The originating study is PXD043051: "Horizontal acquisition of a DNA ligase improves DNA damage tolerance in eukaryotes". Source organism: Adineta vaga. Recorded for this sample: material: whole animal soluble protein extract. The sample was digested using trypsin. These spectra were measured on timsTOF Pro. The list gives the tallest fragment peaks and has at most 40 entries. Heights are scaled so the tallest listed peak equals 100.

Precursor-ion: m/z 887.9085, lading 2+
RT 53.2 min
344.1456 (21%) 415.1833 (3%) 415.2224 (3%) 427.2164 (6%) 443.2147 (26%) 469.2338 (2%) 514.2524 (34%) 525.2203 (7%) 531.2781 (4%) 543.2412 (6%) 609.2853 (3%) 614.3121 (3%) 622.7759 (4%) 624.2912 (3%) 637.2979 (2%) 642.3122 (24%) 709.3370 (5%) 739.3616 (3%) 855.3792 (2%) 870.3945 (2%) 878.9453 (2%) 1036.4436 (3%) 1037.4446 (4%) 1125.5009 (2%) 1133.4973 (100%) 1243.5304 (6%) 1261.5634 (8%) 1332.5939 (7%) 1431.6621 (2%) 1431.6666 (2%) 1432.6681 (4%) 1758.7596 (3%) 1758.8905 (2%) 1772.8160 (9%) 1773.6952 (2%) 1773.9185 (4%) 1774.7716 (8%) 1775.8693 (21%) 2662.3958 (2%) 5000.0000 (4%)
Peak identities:
- 525.2203: y4
- 709.3370: y6
- 1036.4436: y9
- 1133.4973: y10
- 1261.5634: y11
- 1332.5939: y12
- 1431.6621: y13
- 344.1456: b3
- 443.2147: b4
- 514.2524: b5
- 642.3122: b6
- 739.3616: b7
- 415.2224: a4
- 614.3121: a6
- 415.1833: internal DDAI
- 609.2853: internal PPDDAI
- 1037.4446: y9 isotope
Putative IDs:
1. DVEVAQPPDDAISC(+57.02)MK (strong)
PTMs: carbamidomethylation on C14; Molecular formula: C73H119N19O28S2; Calculated monoisotopic mass: 1773.7913 Da; Precursor mass error: +6.3 ppm; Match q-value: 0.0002